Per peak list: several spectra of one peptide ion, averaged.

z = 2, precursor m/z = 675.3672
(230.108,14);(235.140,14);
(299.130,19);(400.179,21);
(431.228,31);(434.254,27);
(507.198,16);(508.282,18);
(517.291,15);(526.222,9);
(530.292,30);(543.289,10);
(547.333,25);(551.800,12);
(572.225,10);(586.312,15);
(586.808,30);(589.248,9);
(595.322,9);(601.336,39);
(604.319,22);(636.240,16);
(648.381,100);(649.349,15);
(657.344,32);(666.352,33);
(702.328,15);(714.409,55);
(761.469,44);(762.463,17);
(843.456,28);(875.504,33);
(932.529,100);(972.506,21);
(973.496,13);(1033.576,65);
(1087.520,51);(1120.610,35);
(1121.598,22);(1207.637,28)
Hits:
- AASSTGNITLSVTK	very high, 99%
Mods: none
Molecular formula: C56H100N16O22
Calculated monoisotopic mass: 1348.7198 Da
Share of listed intensity explained: 62%
Cleavages seen: 9 of 13
Fragment matches: [(230.108, "b3"), (299.130, "b4-H2O"), (400.179, "b5-H2O"), (434.254, "y4"), (508.282, "y10-H2O 2+"), (517.291, "y10 2+"), (547.333, "y5"), (551.800, "y11-H2O 2+"), (572.225, "b7-NH3"), (589.248, "b7"), (595.322, "y12-H2O 2+"), (604.319, "y12 2+"), (648.381, "y6"), (666.352, "precursor-H2O 2+"), (702.328, "b8"), (761.469, "y7"), (762.463, "y7 13C"), (875.504, "y8"), (932.529, "y9"), (1033.576, "y10"), (1120.610, "y11"), (1121.598, "y11 13C"), (1207.637, "y12")]

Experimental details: This sample is of Zea mays origin. Fragmentation was done with CID.